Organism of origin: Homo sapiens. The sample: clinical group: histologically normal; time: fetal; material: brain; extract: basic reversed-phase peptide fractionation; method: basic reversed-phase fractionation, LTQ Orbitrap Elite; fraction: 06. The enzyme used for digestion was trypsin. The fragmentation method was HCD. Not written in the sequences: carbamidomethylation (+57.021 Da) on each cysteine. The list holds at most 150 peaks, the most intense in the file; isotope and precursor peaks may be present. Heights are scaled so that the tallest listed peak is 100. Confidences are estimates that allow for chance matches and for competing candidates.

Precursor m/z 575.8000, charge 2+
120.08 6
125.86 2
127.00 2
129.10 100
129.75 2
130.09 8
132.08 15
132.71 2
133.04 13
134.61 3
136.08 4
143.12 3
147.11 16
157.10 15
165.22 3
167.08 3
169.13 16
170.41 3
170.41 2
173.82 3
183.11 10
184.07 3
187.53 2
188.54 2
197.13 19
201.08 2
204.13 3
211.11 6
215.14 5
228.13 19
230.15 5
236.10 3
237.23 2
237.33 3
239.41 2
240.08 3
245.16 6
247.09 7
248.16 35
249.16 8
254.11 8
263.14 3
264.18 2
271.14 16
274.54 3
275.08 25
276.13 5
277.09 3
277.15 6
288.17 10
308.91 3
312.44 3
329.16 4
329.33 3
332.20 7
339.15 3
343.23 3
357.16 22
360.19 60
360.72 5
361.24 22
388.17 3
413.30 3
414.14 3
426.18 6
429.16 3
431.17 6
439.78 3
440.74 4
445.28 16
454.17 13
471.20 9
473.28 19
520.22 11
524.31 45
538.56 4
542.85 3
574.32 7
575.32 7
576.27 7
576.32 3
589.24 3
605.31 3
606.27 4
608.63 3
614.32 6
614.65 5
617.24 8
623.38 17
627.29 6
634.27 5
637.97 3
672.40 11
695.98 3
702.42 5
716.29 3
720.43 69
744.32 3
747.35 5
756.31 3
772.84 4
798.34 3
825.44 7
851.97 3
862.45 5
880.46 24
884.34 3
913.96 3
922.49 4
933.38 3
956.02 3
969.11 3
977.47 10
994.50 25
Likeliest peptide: [+43.0058]-INCPVYITK (very high)
Mods: carbamylation on the N-terminus | Elemental formula: C51H83N13O15S | Theoretical neutral mass: 1149.5852 Da | Share of listed intensity explained: 67% | Bond coverage: 8 of 8 | Taxon: Homo sapiens | Observed mass: 1149.585 Da | Order not fixed by the main ion series: none
Identified fragments:
ion	m/z
a1	129.10
y1-NH3	130.09
C(cam) immonium	133.04
Y immonium	136.08
y1	147.11
b1	157.10
PV-CO internal	169.13
PV internal	197.13
IT internal	215.14
y2-H2O	230.15
NC-CO internal	247.09
y2	248.16
YI-CO internal	249.16
b2-NH3	254.11
VY internal	263.14
b2	271.14
NC internal	275.08
YI internal	277.15
y3-H2O	343.23
CPV internal	357.16
PVY internal	360.19
y6++	360.72
y3	361.24
b3-NH3	414.14
b3	431.17
y7++	440.74
NCPV internal	471.20
PVYI internal	473.28
CPVY internal	520.22
y4	524.31
PVYIT internal	574.32
y5	623.38
b5	627.29
y6-H2O	702.42
y6	720.43
y7-H2O	862.45
y7	880.46
y8-NH3	977.47
y8	994.50